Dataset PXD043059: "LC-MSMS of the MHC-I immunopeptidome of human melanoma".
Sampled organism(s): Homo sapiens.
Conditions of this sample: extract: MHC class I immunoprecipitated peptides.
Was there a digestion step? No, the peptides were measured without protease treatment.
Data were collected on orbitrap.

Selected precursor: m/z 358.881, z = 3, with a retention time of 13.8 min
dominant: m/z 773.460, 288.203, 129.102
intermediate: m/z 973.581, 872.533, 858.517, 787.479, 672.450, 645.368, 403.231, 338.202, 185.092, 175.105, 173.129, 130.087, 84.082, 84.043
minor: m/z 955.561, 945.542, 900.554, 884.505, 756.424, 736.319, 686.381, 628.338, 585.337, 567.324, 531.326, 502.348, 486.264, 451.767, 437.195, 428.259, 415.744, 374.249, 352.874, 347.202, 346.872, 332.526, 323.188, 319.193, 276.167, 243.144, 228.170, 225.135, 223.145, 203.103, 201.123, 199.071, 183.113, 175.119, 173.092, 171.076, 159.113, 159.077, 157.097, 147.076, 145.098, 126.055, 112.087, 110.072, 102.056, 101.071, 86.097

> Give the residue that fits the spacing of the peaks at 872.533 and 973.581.
For a gap of 101.048, the match is threonine (T), with residue mass 101.048.

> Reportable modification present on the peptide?
Nope.

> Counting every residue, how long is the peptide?
It contains 9 residues.

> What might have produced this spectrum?
* TTVKNKDIR [99%]

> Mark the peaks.
84.082 = immonium K-NH3; 86.097 = immonium L/I; 112.087 = immonium R-NH3; 173.129 = internal TV-CO; 175.119 = y1; 183.113 = internal TV-H2O; 185.092 = b2-H2O; 201.123 = internal TV; 203.103 = b2; 228.170 = internal VK; 243.144 = internal KN; 288.203 = y2; 323.188 = y5(2+); 352.874 = precursor-H2O(3+); 403.231 = y3; 428.259 = y7-NH3(2+); 486.264 = internal KNKD; 531.326 = y4; 628.338 = y5-NH3; 645.368 = y5; 773.460 = y6; 872.533 = y7; 973.581 = y8

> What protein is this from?
Large ribosomal subunit protein uL6 (RPL9, P32969), residues 165 to 173.

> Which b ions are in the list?
b2.

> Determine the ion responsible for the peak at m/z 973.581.
m/z 973.581 corresponds to y8, i.e. the last 8 residues (TVKNKDIR), charge 1+.